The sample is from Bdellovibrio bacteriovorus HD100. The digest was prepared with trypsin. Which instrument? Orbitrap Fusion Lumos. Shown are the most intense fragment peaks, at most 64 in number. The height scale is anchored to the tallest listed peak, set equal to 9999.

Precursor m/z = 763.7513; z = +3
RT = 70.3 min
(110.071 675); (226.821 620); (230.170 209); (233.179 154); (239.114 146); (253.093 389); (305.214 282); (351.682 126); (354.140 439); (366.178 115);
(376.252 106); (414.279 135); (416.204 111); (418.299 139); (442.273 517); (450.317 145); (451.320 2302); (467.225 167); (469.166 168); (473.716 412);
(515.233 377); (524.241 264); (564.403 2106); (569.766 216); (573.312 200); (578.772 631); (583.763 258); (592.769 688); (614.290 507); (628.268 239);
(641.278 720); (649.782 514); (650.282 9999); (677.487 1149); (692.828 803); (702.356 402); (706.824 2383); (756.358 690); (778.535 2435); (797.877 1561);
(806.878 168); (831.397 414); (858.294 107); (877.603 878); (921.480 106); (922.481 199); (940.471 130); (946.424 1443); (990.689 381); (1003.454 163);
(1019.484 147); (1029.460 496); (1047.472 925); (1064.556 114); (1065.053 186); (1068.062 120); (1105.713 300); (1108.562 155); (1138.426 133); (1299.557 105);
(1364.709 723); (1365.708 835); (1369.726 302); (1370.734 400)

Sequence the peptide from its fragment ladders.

The uncharged mass of the precursor at m/z 763.7513 (3+) is 2288.232 Da.

We read the y series from the C-terminus, starting from water plus a proton (19.018):
y1 451.320: +432.302 = K(+304.21)
y2 564.403: +113.083 = L/I
y3 677.487: +113.084 = L/I
y4 778.535: +101.048 = T
y5 877.603: +99.068 = V
y6 990.689: +113.086 = L/I
y7 1105.713: +115.024 = D
From: last y ion; to: whole peptide (MH+); difference: 1183.53 = unidentified residues

b series, reading in from the N-terminus, initial value a proton (1.007):
b1 442.273: +441.266 = H with the terminal +304.21
b2 573.312: +131.039 = M
b3 702.356: +129.044 = E
b4 831.397: +129.041 = E
b5 946.424: +115.027 = D
b6 1047.472: +101.048 = T
b8 1299.557: +252.085 = possibly D + H

From b 1047.472, y 1105.713 and the neutral mass: 137.06 = H

Calculated mass 2288.233 Da; matched peptide [TMTpro]-HMEEDTHDLVTLIK[TMTpro]. These steps cannot tell L from I.

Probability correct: 99%
Identified fragments: 110.071 [immonium H], 239.114 [int. TH], 253.093 [int. HD], 305.214 [tag ion], 351.682 [b3++], 354.140 [int. DTH], 366.178 [int. HDL], 414.279 [a1], 416.204 [b4++], 442.273 [b1], 451.320 [y1], 467.225 [int. THDL], 469.166 [int. DTHD], 473.716 [b5++], 515.233 [b6-H2O++], 524.241 [b6++], 564.403 [y2], 573.312 [b2], 583.763 [b7-H2O++], 592.769 [b7++], 641.278 [b8-H2O++], 650.282 [b8++], 677.487 [y3], 702.356 [b3], 706.824 [b9++], 756.358 [b10++], 778.535 [y4], 797.877 [b11-H2O++], 806.878 [b11++], 831.397 [b4], 877.603 [y5], 946.424 [b5], 990.689 [y6], 1019.484 [a6], 1029.460 [b6-H2O], 1047.472 [b6], 1105.713 [y7], 1299.557 [b8]